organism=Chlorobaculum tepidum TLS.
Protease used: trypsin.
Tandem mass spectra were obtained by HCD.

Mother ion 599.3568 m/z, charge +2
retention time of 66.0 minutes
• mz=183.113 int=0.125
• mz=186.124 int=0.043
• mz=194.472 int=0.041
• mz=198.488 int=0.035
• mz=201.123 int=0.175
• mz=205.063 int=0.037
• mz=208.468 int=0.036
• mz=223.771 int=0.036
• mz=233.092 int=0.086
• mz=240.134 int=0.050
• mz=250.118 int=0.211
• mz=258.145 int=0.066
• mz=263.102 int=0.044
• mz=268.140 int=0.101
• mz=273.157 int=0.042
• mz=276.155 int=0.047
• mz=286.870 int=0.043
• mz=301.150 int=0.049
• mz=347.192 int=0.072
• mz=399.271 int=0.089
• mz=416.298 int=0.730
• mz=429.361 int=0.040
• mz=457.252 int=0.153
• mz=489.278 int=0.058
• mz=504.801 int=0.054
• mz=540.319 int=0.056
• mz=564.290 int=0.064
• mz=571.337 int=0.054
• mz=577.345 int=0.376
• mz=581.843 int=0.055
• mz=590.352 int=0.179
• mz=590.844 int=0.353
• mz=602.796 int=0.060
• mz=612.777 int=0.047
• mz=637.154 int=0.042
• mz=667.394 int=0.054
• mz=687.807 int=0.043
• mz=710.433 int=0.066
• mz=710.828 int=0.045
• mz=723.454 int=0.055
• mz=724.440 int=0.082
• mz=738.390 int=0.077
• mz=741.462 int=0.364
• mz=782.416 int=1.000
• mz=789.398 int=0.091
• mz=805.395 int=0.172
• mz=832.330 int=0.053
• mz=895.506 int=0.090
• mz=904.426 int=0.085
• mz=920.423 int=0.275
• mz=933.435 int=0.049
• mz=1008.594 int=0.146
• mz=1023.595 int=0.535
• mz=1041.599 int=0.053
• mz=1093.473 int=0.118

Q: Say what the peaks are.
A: 416.298 is y3, 741.462 is y6, 301.150 is b4, 457.252 is b5, 667.394 is b7, 782.416 is b8, 895.506 is b9, 1023.595 is b10, 399.271 is y3-NH3, 723.454 is y6-H2O, 724.440 is y6-NH3, 1008.594 is y9-NH3, 504.801 is y9-NH3^2+, 540.319 is y10-NH3^2+, 273.157 is a4, 590.352 is p-H2O^2+, 590.844 is p-NH3^2+

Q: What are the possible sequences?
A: {"TAGARPIDLKR": "99%"}

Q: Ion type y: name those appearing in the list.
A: y3 and y6.

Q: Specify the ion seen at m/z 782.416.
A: Assignment for m/z 782.416: b8, i.e. the first 8 residues (TAGARPID), charge 1+.

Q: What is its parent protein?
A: Chaperonin GroEL (groEL, Q8KF02), residues 108 to 118.

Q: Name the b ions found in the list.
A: b4, b5, b7, b8, b9 and b10.